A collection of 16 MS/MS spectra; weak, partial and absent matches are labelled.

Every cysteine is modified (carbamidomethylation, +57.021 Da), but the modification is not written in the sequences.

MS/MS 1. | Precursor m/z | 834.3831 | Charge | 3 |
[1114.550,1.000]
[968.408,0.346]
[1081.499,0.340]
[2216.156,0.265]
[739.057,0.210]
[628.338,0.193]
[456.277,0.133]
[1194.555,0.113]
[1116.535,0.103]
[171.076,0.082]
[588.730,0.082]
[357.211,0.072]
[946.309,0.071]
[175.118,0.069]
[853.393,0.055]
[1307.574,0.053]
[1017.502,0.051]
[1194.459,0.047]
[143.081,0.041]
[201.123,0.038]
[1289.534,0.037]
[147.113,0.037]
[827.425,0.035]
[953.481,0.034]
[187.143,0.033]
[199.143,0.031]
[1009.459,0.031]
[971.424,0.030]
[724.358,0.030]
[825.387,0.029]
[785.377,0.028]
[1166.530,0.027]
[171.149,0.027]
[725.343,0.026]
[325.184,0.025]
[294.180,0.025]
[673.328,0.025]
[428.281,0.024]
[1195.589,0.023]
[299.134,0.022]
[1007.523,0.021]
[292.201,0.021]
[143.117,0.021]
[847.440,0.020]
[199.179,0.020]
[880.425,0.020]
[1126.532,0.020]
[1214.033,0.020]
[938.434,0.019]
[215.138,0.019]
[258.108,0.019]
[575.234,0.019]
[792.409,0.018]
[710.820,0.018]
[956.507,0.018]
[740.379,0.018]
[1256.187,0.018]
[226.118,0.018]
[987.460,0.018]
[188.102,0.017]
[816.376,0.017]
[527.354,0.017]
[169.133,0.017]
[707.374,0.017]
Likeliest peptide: SSRPSM(ox)DSEGGSLLLDEDSEVFK - 0.90
Modifications: oxidation on M6; Molecular formula: C103H165N27O43S; Mass error: -0.0 ppm; Matched intensity: 24%; Bonds covered: 7 of 22; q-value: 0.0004; Protein: PDZ and LIM domain protein 2 (PDLIM2, Q96JY6); Precursor neutral mass: 2500.127 Da
Marked peaks: 968.41 is y8, 1081.50 is y9, 588.73 is b12-H2O 2+, 853.39 is y7, 1194.46 is b12, 1289.53 is b13-H2O, 147.11 is y1, 724.36 is y6, 294.18 is y2, 710.82 is b14 2+, 816.38 is b16-NH3 2+

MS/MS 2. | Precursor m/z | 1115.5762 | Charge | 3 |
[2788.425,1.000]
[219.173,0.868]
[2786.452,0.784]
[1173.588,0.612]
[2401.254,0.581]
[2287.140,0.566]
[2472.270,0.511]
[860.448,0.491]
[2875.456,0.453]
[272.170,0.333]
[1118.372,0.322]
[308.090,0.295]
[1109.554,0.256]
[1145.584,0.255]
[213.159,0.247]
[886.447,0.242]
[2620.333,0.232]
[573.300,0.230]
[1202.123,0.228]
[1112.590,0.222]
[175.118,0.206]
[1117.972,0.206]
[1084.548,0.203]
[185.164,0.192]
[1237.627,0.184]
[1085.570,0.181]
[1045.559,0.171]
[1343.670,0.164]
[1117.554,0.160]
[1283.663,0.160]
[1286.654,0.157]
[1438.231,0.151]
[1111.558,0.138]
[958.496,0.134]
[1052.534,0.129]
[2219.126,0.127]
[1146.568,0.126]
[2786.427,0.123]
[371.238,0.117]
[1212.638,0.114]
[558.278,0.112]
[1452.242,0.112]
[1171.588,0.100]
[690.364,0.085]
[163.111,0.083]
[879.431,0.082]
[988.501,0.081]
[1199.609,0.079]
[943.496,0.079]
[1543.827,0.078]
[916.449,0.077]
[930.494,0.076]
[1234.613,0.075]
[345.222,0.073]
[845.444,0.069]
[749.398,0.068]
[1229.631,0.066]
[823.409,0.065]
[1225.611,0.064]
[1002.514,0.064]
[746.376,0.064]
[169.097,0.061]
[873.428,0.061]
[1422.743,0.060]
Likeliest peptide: VLETDPAFAIANSTASTLSSQQLLHFAADVAR - 0.90
Modifications: none; Molecular formula: C147H234N40O49; Mass error: +0.6 ppm; Matched intensity: 19%; Bonds covered: 8 of 31; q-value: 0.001; Protein: Angiopoietin-1 receptor (TEK, Q02763); Precursor neutral mass: 3343.707 Da
Marked peaks: 2401.25 is y23, 2472.27 is y24, 1109.55 is p-H2O 3+, 213.16 is b2, 886.45 is y8, 175.12 is y1, 185.16 is a2, 558.28 is b5, 345.22 is y3, 749.40 is y7, 1225.61 is b12-NH3, 873.43 is b8

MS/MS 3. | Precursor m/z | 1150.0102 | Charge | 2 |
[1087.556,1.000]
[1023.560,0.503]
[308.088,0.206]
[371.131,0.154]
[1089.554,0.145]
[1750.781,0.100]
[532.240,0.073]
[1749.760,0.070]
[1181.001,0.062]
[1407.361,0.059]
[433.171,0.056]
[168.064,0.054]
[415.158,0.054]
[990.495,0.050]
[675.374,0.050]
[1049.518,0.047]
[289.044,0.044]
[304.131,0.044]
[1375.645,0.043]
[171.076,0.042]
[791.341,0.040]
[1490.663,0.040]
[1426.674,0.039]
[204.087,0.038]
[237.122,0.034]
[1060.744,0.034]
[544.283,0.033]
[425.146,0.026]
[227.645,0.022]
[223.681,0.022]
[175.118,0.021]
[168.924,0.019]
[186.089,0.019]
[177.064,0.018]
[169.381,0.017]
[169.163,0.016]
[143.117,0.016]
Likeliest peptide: EGYTVCVDCQPPAM(ox)NSVSLR - 0.90
Modifications: oxidation on M14; Molecular formula: C94H151N27O34S3; Mass error: -0.9 ppm; Matched intensity: 61%; Bonds covered: 7 of 19; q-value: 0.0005; Protein: Somatomedin-B and thrombospondin type-1 domain-containing protein (SBSPON, Q8IVN8); Precursor neutral mass: 2298.006 Da
Marked peaks: 1087.56 is y10, 1023.56 is y10-CH4SO, 532.24 is b5-H2O, 1749.76 is y15, 433.17 is b4-H2O, 990.50 is y9, 675.37 is y6, 1375.65 is y12, 791.34 is b7-H2O, 1490.66 is y13, 1426.67 is y13-CH4SO, 544.28 is y10 2+, 175.12 is y1

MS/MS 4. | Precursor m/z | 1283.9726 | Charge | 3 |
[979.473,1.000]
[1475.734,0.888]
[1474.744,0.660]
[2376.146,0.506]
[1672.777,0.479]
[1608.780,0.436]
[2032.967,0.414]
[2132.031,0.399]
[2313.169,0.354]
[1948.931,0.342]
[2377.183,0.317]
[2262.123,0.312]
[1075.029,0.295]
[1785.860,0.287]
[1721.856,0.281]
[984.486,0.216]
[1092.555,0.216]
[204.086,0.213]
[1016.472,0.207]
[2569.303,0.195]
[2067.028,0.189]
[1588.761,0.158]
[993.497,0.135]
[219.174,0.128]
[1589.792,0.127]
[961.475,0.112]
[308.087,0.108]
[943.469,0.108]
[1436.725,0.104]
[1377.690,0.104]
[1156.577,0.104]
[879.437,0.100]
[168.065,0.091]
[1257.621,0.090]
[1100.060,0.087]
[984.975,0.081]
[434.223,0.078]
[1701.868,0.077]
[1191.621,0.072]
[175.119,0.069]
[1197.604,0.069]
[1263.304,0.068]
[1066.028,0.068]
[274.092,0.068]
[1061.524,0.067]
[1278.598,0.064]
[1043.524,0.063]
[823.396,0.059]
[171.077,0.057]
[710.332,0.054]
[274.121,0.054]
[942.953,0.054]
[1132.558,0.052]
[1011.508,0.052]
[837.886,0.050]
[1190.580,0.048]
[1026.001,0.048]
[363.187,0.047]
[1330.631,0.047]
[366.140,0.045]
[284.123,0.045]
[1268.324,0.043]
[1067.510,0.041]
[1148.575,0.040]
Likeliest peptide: LGTIRPSSSVM(ox)NM(ox)HEIYTVLNPGEVLPTAFEASEK - 0.90
Modifications: oxidation on M11 and oxidation on M13; Molecular formula: C168H269N43O56S2; Mass error: -0.1 ppm; Matched intensity: 60%; Bonds covered: 13 of 34; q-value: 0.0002; Protein: Tubulointerstitial nephritis antigen-like (TINAGL1, Q9GZM7); Precursor neutral mass: 3848.896 Da
Marked peaks: 979.47 is y9, 1475.73 is b27-H2O 2+, 1474.74 is y14, 2376.15 is b21, 1672.78 is b15, 1608.78 is b15-CH4SO, 2132.03 is b19-NH3, 1948.93 is b17, 2262.12 is b20, 1075.03 is b19 2+, 1785.86 is b16, 1721.86 is b16-CH4SO, 1092.56 is y10, 1016.47 is b18-H2O 2+, 1377.69 is y13, 434.22 is y4, 1701.87 is y16, 1191.62 is y11, 1066.03 is b19-H2O 2+, 710.33 is y6, 363.19 is y3, 284.12 is internal PGE

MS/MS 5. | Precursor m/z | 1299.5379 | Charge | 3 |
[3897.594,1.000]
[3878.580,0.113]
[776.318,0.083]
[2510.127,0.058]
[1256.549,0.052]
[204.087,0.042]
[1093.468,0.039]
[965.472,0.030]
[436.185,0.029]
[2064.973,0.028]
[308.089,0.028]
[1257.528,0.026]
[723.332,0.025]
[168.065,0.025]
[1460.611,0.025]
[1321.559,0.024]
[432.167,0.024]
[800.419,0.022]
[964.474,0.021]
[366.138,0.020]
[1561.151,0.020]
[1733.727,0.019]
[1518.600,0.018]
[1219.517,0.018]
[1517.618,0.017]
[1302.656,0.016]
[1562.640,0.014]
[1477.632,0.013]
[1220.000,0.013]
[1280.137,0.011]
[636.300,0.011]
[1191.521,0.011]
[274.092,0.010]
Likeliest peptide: RCDLCAPGYYGFGPTGCQACQCSHEGALSSLCEK - 0.90
Modifications: only the fixed ones; Molecular formula: C159H242N48O55S6; Mass error: -0.5 ppm; Matched intensity: 16%; Bonds covered: 10 of 33; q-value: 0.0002; Protein: Laminin subunit beta-2 (LAMB2, P55268); Precursor neutral mass: 3895.592 Da
Marked peaks: 776.32 is b6, 1093.47 is b9, 436.19 is y3, 723.33 is y6, 1460.61 is b12, 432.17 is b3, 964.47 is y9, 1561.15 is y28 2+, 1517.62 is b13, 1477.63 is y13, 636.30 is y5

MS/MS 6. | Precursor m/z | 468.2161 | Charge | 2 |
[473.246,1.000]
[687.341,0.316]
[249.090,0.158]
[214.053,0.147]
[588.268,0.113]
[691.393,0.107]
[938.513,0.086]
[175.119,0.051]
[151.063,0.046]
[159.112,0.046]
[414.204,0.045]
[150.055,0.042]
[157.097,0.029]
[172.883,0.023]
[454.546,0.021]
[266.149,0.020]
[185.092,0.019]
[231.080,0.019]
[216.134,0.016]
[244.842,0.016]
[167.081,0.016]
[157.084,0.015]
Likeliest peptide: TM(ox)VDPNSR - 0.99
Modifications: oxidation on M2; Molecular formula: C36H62N12O15S; Mass error: -0.2 ppm; Matched intensity: 71%; Bonds covered: 4 of 7; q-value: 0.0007; Protein: Alpha-parvin (PARVA, Q9NVD7); Precursor neutral mass: 934.418 Da
Marked peaks: 473.25 is y4, 687.34 is y6, 249.09 is b2, 588.27 is y5, 175.12 is y1, 185.09 is b2-CH4SO, 231.08 is b2-H2O

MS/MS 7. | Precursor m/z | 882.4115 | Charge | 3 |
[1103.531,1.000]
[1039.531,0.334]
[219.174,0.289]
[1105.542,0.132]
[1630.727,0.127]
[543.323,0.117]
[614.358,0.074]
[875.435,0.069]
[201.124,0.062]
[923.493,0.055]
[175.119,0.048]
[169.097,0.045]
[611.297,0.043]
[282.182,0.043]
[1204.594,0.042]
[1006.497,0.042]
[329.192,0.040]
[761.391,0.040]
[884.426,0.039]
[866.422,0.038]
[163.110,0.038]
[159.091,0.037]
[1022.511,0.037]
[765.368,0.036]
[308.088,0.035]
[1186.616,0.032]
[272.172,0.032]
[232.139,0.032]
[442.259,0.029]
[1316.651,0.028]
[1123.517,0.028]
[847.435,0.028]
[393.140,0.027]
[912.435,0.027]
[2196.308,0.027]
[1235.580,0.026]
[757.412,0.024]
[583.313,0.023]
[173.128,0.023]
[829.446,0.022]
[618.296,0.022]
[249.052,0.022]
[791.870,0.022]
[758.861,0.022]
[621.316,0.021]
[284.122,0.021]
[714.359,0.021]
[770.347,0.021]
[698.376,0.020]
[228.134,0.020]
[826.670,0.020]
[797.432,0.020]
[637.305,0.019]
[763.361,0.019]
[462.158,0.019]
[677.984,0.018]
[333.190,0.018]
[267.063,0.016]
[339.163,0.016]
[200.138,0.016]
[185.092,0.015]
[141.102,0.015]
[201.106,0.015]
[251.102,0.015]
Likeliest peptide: NDYSYWLSTPALMPMNM(ox)APITGR - 0.90
Modifications: oxidation on M17; Molecular formula: C117H177N29O35S3; Mass error: +0.1 ppm; Matched intensity: 54%; Bonds covered: 9 of 22; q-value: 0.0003; Protein: Collagen alpha-3(IV) chain (COL4A3, Q01955); Precursor neutral mass: 2644.213 Da
Marked peaks: 1103.53 is y10, 1039.53 is y10-CH4SO, 543.32 is y5, 614.36 is y6, 875.44 is y8, 201.12 is internal LS, 175.12 is y1, 169.10 is internal PA, 282.18 is internal PAL, 761.39 is y7, 159.09 is imm(W), 232.14 is y2, 393.14 is b3, 173.13 is internal LS-CO, 462.16 is b4-H2O, 333.19 is y3, 141.10 is internal PA-CO, 251.10 is internal YS

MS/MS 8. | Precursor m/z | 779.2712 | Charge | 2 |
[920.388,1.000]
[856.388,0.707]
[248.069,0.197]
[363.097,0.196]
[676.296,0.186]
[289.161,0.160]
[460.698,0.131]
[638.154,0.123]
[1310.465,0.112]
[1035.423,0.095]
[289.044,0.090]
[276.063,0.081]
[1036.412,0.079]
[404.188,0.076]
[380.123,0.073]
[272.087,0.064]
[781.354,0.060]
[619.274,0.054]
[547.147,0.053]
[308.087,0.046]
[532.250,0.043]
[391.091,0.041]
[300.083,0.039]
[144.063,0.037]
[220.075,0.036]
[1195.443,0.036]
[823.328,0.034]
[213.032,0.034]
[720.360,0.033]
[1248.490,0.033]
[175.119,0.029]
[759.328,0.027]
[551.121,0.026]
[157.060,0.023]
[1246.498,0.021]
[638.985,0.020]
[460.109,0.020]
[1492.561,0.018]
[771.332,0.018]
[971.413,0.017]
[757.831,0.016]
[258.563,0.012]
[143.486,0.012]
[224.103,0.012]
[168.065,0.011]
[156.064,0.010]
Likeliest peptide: SCDCDPM(ox)GSQDGGR - 0.99
Modifications: oxidation on M7; Molecular formula: C55H88N20O27S3; Mass error: -0.7 ppm; Matched intensity: 80%; Bonds covered: 11 of 13; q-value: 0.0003; Protein: Laminin subunit beta-2 (LAMB2, P55268); Precursor neutral mass: 1556.528 Da
Marked peaks: 920.39 is y9, 856.39 is y9-CH4SO, 248.07 is b2, 363.10 is b3, 676.30 is y7, 289.16 is y3, 460.70 is y9 2+, 638.15 is b5, 1310.47 is y12, 1035.42 is y10, 276.06 is internal CD, 404.19 is y4, 619.27 is y6, 532.25 is y5, 391.09 is internal DCD, 220.08 is a2, 1195.44 is y11, 823.33 is y8, 175.12 is y1, 551.12 is internal CDCD, 971.41 is y10-CH4SO

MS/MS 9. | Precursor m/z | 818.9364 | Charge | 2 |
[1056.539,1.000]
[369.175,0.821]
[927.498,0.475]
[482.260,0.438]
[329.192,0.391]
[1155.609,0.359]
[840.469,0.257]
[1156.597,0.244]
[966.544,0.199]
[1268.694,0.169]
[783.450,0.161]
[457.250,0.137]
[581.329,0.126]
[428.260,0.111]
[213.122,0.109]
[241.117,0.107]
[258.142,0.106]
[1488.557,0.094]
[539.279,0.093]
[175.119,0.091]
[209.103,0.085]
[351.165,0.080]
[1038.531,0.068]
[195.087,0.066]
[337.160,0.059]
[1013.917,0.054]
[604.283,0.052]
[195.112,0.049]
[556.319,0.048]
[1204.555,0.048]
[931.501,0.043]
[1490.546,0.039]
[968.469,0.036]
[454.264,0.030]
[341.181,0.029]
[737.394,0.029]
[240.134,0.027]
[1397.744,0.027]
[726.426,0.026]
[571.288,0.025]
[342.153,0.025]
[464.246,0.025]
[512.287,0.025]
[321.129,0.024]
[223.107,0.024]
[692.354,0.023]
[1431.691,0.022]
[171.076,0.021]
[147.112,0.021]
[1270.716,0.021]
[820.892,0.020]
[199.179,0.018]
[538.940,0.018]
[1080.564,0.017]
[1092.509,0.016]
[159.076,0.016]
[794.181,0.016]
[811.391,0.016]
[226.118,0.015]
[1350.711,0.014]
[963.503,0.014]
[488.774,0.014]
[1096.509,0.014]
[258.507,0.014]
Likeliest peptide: (pyro)-QKELVESSIAHEKR - 0.60; (pyro)-QKEVLESSIAHEKR - 0.15; none of these - 0.25
These differ by one swap of neighbours.
Precursor neutral mass: 1635.858 Da
Marked peaks for the first candidate: 1056.54 is y9, 369.18 is b3, 927.50 is y8, 482.26 is b4, 1155.61 is y10, 840.47 is y7, 1268.69 is y11, 581.33 is b5, 258.14 is internal KE, 175.12 is y1, 209.10 is internal AH, 351.17 is b3-H2O, 1038.53 is y9-H2O, 454.26 is a4, 341.18 is a3, 240.13 is b2, 1397.74 is y12, 223.11 is b2-NH3, 692.35 is b6-H2O

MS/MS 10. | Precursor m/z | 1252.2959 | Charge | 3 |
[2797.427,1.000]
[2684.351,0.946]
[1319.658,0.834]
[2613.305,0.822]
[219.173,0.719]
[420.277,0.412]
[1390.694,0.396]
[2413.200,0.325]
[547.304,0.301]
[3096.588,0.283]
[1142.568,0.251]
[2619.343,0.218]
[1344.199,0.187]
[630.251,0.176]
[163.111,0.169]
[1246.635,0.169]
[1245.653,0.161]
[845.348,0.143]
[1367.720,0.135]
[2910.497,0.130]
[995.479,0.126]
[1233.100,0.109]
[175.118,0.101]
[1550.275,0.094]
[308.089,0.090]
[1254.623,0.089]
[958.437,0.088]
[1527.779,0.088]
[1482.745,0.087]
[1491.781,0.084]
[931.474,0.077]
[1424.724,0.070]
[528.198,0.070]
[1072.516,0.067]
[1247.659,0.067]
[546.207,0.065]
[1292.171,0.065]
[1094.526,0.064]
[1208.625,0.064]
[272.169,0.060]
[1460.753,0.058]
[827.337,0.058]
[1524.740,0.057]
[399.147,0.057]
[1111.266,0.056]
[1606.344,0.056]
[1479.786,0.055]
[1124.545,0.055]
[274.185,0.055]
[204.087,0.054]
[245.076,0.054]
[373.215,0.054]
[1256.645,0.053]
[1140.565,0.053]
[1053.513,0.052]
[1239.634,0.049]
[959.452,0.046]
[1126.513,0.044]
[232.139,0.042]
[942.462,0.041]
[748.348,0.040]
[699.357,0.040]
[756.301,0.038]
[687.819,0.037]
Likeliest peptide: EATDELDALLASLTENLIDHTVAPQVSSTSM(ox)ITPR - 0.90
Modifications: oxidation on M31; Molecular formula: C159H264N42O60S; Mass error: +1.1 ppm; Matched intensity: 59%; Bonds covered: 13 of 34; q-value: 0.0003; Protein: Band 4.1-like protein 5 (EPB41L5, Q9HCM4); Precursor neutral mass: 3753.866 Da
Marked peaks: 2797.43 is y26, 2684.35 is y25, 1319.66 is y12, 2613.31 is y24, 1390.69 is y13, 2413.20 is y22, 3096.59 is y29, 1142.57 is b11, 845.35 is b8, 2910.50 is y27, 995.48 is y9, 175.12 is y1, 1254.62 is y23-H2O 2+, 958.44 is b9, 1482.75 is y28-NH3 2+, 931.47 is y9-CH4SO, 528.20 is b5-H2O, 546.21 is b5, 272.17 is y2, 827.34 is b8-H2O, 399.15 is b4-H2O, 1124.55 is b11-H2O, 245.08 is internal DE, 373.22 is y3, 1053.51 is b10-H2O, 756.30 is b7-H2O

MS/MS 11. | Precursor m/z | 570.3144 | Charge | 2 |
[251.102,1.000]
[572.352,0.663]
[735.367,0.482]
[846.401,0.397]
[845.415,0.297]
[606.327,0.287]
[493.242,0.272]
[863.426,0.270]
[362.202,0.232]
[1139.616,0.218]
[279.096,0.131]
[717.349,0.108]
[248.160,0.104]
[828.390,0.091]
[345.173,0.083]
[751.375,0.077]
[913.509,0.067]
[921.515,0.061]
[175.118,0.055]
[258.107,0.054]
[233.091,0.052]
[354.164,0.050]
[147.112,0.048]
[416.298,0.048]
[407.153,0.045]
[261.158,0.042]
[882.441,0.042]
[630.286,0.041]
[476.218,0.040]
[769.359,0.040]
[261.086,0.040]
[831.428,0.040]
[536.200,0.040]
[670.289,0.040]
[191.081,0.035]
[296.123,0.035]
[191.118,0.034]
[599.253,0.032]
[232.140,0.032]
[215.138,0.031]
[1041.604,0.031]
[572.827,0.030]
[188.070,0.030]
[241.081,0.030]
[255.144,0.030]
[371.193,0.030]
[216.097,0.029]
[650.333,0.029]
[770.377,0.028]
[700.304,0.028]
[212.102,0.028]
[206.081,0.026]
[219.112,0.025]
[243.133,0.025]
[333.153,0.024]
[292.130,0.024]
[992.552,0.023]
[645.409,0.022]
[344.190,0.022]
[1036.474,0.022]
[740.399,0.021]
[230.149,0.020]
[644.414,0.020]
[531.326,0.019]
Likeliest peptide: FANYIEKVR - 0.90
Modifications: none; Molecular formula: C53H82N14O14; Mass error: +0.7 ppm; Matched intensity: 7%; Bonds covered: 6 of 8; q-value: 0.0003; Protein: Desmin (DES, P17661); Precursor neutral mass: 1138.614 Da
Marked peaks: 1139.62 is p, 921.52 is y7, 175.12 is y1, 191.12 is a2, 219.11 is b2, 333.15 is b3, 992.55 is y8, 644.41 is y5, 531.33 is y4

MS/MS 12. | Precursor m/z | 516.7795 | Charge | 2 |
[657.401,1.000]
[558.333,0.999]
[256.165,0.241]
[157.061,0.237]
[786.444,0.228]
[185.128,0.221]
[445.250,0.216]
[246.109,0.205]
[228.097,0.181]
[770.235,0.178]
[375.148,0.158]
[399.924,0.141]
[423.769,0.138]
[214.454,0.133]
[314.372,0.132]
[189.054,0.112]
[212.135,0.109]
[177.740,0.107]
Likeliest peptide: SSAEVIAQAR at M+1 - 0.90
Modifications: none; Molecular formula: C42H74N14O16; Matched intensity: 73%; Bonds covered: 4 of 9; Precursor neutral mass: 1031.544 Da (M+1 peak)
Marked peaks: 657.40 is y6, 558.33 is y5, 157.06 is b2-H2O, 786.44 is y7, 185.13 is internal IA, 445.25 is y4, 246.11 is b3, 228.10 is b3-H2O, 375.15 is b4

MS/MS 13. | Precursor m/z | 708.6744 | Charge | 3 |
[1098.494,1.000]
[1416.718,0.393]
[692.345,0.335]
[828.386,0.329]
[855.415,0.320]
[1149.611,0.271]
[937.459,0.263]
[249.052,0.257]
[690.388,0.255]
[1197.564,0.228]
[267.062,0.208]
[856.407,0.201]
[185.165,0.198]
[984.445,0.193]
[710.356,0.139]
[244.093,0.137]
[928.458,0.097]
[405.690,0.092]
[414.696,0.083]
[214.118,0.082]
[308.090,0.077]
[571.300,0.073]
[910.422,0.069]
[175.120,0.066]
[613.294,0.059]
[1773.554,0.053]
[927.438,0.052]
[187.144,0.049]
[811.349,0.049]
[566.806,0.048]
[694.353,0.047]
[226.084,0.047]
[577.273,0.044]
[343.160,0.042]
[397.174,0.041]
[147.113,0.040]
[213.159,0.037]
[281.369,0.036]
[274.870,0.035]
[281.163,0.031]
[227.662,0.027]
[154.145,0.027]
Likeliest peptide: QVKDNENVVNEYSSELEK - 0.90
Modifications: none; Molecular formula: C89H142N24O36; Mass error: -0.2 ppm; Matched intensity: 50%; Bonds covered: 7 of 17; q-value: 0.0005; Protein: Fibrinogen beta chain (FGB, P02675); Precursor neutral mass: 2123.001 Da
Marked peaks: 1098.49 is y9, 692.35 is y6, 828.39 is b7, 855.42 is y7, 1197.56 is y10, 984.45 is y8, 244.09 is internal NE, 405.69 is b7-H2O 2+, 414.70 is b7 2+, 214.12 is internal NV, 910.42 is b8-NH3, 811.35 is b7-NH3, 226.08 is internal NE-H2O, 343.16 is internal ENV, 147.11 is y1

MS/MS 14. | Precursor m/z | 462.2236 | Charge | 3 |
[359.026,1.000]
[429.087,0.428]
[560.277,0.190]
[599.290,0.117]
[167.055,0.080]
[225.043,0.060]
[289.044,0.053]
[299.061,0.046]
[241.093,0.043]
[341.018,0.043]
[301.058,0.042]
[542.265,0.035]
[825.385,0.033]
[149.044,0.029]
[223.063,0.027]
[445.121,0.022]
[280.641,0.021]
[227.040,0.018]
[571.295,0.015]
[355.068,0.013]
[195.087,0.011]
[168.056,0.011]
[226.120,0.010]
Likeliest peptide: GRQEAGPEPSGSGR - 0.60; none of these - 0.40
Precursor neutral mass: 1383.649 Da
Marked peaks: 560.28 is y6, 599.29 is b6, 542.27 is b5, 825.39 is b8, 280.64 is y6 2+, 571.30 is a6

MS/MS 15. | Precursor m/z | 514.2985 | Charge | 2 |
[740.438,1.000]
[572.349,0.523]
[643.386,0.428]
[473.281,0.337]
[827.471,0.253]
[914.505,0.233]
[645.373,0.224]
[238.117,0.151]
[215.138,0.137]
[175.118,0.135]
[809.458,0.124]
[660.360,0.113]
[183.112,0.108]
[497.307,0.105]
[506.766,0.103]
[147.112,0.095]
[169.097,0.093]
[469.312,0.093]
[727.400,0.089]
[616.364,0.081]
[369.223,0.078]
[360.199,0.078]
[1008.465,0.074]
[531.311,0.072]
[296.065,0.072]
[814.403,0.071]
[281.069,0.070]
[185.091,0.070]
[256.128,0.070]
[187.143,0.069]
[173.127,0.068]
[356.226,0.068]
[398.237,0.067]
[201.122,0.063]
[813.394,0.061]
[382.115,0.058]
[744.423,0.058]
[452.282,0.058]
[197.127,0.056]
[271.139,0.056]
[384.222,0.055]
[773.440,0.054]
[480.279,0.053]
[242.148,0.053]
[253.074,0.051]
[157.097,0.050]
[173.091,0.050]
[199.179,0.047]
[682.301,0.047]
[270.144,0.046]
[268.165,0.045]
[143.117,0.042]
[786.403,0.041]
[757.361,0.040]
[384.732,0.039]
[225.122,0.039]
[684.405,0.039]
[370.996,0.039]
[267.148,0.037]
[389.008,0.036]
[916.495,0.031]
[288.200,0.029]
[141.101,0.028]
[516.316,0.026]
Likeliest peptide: LSSPAVINAR - 0.99
Modifications: none; Molecular formula: C44H78N14O14; Mass error: +0.2 ppm; Matched intensity: 59%; Bonds covered: 8 of 9; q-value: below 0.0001; Protein: Trypsin-3 (PRSS3, P35030); Precursor neutral mass: 1026.582 Da
Marked peaks: 740.44 is y7, 572.35 is y5, 643.39 is y6, 473.28 is y4, 827.47 is y8, 914.51 is y9, 238.12 is internal SPA-H2O, 175.12 is y1, 809.46 is y8-H2O, 183.11 is b2-H2O, 169.10 is internal PA, 360.20 is y3, 185.09 is internal SP, 256.13 is internal SPA, 173.13 is a2, 398.24 is internal AVIN, 201.12 is b2, 157.10 is internal SP-CO, 270.14 is b3-H2O, 268.17 is internal PAV, 141.10 is internal PA-CO

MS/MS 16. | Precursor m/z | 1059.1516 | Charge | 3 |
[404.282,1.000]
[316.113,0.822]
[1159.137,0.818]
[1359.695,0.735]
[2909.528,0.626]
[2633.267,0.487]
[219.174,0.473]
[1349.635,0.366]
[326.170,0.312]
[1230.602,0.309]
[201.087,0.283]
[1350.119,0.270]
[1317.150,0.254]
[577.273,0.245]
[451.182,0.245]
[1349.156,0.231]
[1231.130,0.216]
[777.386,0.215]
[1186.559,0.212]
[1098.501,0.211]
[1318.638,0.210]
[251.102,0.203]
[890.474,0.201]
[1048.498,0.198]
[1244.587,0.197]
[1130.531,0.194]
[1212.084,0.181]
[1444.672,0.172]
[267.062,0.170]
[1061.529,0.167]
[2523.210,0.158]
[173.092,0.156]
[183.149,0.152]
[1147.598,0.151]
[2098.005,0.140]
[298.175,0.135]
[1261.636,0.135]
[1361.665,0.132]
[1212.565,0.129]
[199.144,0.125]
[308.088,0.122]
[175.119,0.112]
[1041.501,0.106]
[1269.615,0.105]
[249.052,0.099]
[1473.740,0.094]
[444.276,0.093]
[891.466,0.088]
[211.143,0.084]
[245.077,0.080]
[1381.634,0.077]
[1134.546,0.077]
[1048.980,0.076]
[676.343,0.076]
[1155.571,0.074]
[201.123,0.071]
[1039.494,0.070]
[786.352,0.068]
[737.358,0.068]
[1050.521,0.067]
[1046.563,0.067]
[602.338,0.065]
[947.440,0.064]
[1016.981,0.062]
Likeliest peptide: AEDYPIDLYYLM(ox)DLSYSM(ox)KDDLENVK - 0.60; none of these - 0.40
Precursor neutral mass: 3174.433 Da
Marked peaks: 316.11 is b3, 2633.27 is y22-CH4SO, 201.09 is b2, 1317.15 is y22-CH4SO 2+, 1349.16 is y22 2+, 1186.56 is y19 2+, 1048.50 is y17 2+, 1444.67 is y12, 173.09 is a2, 1039.49 is y17-H2O 2+

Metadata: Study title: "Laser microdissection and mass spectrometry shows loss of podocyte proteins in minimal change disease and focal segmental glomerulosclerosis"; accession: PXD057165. Sampled organism(s): Homo sapiens. For digestion, trypsin was used. Analysis was carried out on Q Exactive.